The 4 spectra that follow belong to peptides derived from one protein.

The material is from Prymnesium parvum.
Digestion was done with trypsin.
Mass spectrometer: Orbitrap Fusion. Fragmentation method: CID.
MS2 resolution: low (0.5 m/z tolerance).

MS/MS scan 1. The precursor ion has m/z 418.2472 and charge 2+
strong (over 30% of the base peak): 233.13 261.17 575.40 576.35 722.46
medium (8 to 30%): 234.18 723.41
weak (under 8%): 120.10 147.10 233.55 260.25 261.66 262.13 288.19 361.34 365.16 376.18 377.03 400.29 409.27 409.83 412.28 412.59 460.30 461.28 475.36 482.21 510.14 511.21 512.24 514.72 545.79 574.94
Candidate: IFDVTIK
Match probability: 0.99
Other contenders: nothing close
Annotation: y1+ +K (147.10) | y3+ +TI (361.34) | y4+ +V (460.30) | y5+ +D (575.40) | y6+ +F (722.46) | b2+ +IF (261.17) | b3+ +D (376.18) | a2+ (233.13) | prec-H2O++ (409.27) | imm F (120.10) | b3+ isotope (377.03) | y4+ isotope (461.28) | y6+ isotope (723.41)

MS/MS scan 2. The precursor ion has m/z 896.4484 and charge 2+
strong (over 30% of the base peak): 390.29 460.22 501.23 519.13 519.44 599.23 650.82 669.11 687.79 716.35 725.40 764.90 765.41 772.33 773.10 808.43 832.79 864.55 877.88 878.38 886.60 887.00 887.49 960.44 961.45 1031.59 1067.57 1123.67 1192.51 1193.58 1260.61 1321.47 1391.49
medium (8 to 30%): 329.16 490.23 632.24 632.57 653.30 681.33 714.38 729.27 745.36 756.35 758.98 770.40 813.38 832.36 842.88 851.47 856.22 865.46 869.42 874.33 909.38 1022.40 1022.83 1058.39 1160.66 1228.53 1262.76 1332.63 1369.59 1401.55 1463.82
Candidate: GRDPSPDALLTHNGLASA
Match probability: 0.99
Other contenders: nothing close
Annotation: y7+ (669.11) | y8+ +T (770.40) | y11+ +ALL (1067.57) | y15+ (1463.82) | b3+ +GRD (329.16) | b7+ (725.40) | b9+ +AL (909.38) | b10+ +L (1022.40) | b11+ +T (1123.67) | b12+ +H (1260.61) | b14++ +NG (716.35) | b16++ +LA (808.43) | prec-H2O++ (887.49)

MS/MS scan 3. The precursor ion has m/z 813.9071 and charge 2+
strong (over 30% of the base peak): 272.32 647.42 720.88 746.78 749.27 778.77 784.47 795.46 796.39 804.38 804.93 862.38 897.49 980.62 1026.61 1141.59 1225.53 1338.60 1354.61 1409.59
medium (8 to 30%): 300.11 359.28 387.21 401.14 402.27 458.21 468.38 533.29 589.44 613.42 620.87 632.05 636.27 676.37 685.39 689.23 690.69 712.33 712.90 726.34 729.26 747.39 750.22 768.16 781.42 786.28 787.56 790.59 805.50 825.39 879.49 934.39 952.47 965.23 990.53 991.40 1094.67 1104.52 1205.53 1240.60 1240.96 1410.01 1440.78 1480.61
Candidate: SVAEVDELHNMLAAK
Match probability: 0.99
Other contenders: nothing close
Annotation: y4+ (402.27) | y5+ +M (533.29) | y6+ +N (647.42) | y7+ +H (784.47) | y8+ +L (897.49) | y9+ +E (1026.61) | y10+ +D (1141.59) | y11+ +V (1240.60) | y11++ (620.87) | y12++ +E (685.39) | y13+ +A (1440.78) | y13++ (720.88) | b4+ (387.21) | b9+ (980.62) | b10+ +N (1094.67) | b11+ +M (1225.53) | b11++ (613.42) | b12+ +L (1338.60) | b13+ +A (1409.59) | b14+ +A (1480.61) | y8-H2O+ (879.49) | b5-H2O+ (468.38) | b7-H2O+ (712.33) | b8-H2O+ (825.39) | a4+ (359.28) | a5+ (458.21) | a9+ (952.47) | prec-H2O++ (804.93)

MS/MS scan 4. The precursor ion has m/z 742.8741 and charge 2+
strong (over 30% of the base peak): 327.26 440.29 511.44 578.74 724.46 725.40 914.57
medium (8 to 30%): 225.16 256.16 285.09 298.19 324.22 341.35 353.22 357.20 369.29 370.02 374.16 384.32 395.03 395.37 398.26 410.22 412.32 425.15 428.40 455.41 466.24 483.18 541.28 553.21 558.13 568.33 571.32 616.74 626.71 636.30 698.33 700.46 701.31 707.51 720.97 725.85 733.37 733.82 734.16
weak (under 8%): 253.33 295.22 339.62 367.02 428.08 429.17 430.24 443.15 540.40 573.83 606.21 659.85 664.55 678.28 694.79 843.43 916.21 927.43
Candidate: AAADGGKPSATAGPWK
Match probability: 0.99
Other contenders: nothing close
Annotation: y3+ +PWK (430.24) | y5+ +AG (558.13) | y9+ (914.57) | y12++ +GGK (578.74) | y13++ +D (636.30) | y15++ +AA (707.51) | b6+ (443.15) | b7+ +K (571.32) | b11+ (927.43) | y3-H2O+ (412.32) | y5-H2O+ (540.40) | b6-H2O+ (425.15) | b7-H2O+ (553.21) | y5-NH3+ or y11-H2O++ (541.28) | prec-H2O++ (733.82)

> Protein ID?
oligopeptidase A (AB1Y20_021400, A0AB34JI59).

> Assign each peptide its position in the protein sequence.
AAADGGKPSATAGPWK (249-264), SVAEVDELHNMLAAK (335-349), IFDVTIK (419-425), GRDPSPDALLTHNGLASA (717-734).

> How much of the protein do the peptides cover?
The coverage comes to 56 of 734 residues, or 8%.